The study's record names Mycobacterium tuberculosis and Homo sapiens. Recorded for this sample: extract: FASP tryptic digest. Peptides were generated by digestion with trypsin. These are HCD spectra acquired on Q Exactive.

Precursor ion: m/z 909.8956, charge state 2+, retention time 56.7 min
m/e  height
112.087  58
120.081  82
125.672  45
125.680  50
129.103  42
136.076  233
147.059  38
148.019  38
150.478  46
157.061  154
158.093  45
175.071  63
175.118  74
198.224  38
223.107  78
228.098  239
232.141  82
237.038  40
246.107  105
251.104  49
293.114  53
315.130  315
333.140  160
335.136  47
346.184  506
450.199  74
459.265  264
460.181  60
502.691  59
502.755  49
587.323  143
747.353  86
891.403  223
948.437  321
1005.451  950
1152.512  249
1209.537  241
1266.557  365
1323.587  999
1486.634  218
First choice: SSASYGGGFGGGSC(cam)QLGGGR
Confidence: 0.99
PTMs: carbamidomethylation on C14; Formula: C73H111N25O28S; Precursor mass error: +0.8 ppm; Cleavages seen: 16 of 19; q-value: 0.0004; Peptide ends: one end was not made by the enzyme
What each peak is:
* 112.087 = R-NH3 immonium
* 120.081 = F immonium
* 136.076 = Y immonium
* 157.061 = b2-H2O
* 158.093 = y1-NH3
* 175.071 = b2
* 175.118 = y1
* 223.107 = internal SY-CO
* 228.098 = b3-H2O
* 232.141 = y2
* 246.107 = b3
* 251.104 = internal SY
* 315.130 = b4-H2O
* 333.140 = b4
* 335.136 = internal YGGG
* 346.184 = y4
* 459.265 = y5
* 587.323 = y6
* 747.353 = y7
* 891.403 = y9
* 948.437 = y10
* 1005.451 = y11
* 1152.512 = y12
* 1209.537 = y13
* 1266.557 = y14
* 1323.587 = y15
* 1486.634 = y16